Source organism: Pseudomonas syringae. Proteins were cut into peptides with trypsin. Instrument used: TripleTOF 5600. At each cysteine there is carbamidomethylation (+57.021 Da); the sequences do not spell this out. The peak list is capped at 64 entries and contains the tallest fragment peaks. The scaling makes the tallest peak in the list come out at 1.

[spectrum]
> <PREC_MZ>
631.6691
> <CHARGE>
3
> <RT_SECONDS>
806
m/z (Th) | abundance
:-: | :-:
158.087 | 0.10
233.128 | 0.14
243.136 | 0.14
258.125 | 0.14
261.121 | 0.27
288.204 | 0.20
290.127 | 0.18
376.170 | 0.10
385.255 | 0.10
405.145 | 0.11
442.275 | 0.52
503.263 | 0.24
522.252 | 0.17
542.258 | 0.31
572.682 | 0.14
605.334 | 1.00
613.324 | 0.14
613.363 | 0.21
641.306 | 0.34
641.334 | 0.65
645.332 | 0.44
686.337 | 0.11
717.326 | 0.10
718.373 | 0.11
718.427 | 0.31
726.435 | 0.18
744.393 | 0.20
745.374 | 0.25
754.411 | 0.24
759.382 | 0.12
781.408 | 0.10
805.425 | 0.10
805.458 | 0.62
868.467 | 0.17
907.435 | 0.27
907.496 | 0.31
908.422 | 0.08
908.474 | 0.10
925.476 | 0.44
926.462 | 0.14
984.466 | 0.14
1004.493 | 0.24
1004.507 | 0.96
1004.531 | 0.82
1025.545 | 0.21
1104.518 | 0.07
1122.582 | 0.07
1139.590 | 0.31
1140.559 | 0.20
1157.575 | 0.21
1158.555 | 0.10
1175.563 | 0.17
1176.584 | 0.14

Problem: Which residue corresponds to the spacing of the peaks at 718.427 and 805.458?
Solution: Here the gap is 87.031, a match for serine (S) with its residue mass of 87.032.

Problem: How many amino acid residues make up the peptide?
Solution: The peptide has 16 residues.

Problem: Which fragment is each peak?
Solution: 385.255 y3 | 442.275 y4 | 542.258 b4 | 605.334 y5 | 641.334 b5 | 718.427 y6 | 754.411 b6 | 805.458 y7 | 868.467 b7 | 908.474 b8-17 | 925.476 b8 | 1025.545 y9 | 1139.590 y10 | 1157.575 b10-18 | 1158.555 b10-17 | 1175.563 b10

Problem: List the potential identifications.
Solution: RQEQVINGYSIYGLPR, secure

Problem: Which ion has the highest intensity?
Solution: m/z 605.334, ion y5, the last 5 residues (YGLPR), charge 1+.

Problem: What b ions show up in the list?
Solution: b4, b5, b6, b7, b8 and b10.

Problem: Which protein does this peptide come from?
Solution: TonB-dependent siderophore receptor (BW686_25765, A0A244EJF9), residues 281 to 296 (other genes whose proteins hold it: 6).